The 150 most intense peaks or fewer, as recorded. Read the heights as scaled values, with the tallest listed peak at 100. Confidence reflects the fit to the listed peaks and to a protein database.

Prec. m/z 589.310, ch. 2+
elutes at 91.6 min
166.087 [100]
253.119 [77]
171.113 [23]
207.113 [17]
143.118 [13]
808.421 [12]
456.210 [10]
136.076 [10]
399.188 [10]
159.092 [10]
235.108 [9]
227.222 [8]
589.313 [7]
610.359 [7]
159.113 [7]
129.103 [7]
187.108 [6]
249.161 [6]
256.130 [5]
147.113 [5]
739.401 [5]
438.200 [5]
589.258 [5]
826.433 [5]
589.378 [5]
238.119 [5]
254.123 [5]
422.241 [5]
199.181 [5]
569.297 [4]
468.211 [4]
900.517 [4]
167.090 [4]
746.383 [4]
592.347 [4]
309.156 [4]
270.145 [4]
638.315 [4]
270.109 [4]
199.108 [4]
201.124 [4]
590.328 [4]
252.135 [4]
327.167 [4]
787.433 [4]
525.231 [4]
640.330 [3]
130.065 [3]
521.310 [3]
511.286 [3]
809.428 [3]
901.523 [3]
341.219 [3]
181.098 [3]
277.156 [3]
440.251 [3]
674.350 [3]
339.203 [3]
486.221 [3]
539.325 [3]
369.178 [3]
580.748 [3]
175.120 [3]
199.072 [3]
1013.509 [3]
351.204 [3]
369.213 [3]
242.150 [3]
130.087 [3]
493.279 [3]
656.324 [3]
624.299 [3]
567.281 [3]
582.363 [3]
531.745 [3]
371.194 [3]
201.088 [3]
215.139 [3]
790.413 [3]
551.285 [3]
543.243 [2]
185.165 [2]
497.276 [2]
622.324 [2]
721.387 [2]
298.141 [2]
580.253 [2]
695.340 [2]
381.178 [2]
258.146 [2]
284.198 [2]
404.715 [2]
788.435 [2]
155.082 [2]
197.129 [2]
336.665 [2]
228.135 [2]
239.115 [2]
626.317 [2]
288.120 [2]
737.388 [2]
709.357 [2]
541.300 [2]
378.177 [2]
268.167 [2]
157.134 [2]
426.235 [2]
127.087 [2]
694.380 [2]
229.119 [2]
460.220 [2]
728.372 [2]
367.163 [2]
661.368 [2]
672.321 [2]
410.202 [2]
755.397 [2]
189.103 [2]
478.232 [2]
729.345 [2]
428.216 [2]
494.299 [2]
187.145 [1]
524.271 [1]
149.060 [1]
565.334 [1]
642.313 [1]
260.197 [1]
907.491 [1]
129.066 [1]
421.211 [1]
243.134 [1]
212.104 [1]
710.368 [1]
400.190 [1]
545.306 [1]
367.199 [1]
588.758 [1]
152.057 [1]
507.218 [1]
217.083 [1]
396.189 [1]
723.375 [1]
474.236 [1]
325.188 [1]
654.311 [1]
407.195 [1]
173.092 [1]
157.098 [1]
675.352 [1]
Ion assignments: y1 (166.087) | y2 (253.119) | b2 (171.113) | b3 (284.198) | b4 (341.219) | b6 (539.325) | b7 (610.359) | b8 (739.401) | b9 (826.433) | y2-H2O (235.108) | y4-H2O (421.211) | b6-H2O (521.310) | b7-H2O (592.347) | b8-H2O (721.387) | b9-H2O (808.421) | b10-H2O (907.491) | a2 (143.118) | a7 (582.363) | parent 2+ (589.313) | internal GP-CO (127.087) | internal GP (155.082) | internal SV-CO (159.113) | internal TA (173.092) | internal PT-H2O (181.098) | internal SV (187.108) | internal ES-H2O (199.072) | internal PT (199.108) | internal AE (201.088) | internal ES (217.083) | internal GPT-H2O (238.119) | internal ALG (242.150) | internal PTA-H2O (252.135) | internal GPT (256.130) | internal LGP (268.167) | internal AES-H2O (270.109) | internal PTA (270.145) | internal AES (288.120) | internal GPTA (327.167) | internal ALGP (339.203) | internal LGPT (369.213) | internal PTAE (399.188) | internal PTAES (486.221) | y1 13C (167.090) | y2 13C (254.123) | internal PTAE 13C (400.190) | b9-H2O 13C (809.428)
Peptide: VALGPTAESVSF
Match probability: 99%
PTMs: none
Formula: C53H84N12O18
Calculated mass: 1176.6027 Da
Intensity explained: 56%
Bond coverage: 9 of 11
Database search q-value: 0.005
Precursor neutral mass: 1176.605 Da
Specificity: one end was not made by the enzyme

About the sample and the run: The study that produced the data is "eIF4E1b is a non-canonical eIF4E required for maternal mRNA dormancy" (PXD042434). The sample analysed here came from Danio rerio. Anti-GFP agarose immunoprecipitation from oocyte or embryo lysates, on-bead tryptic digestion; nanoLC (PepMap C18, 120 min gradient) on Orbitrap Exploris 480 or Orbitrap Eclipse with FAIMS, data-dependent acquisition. The protease here was trypsin. Fragmentation | HCD.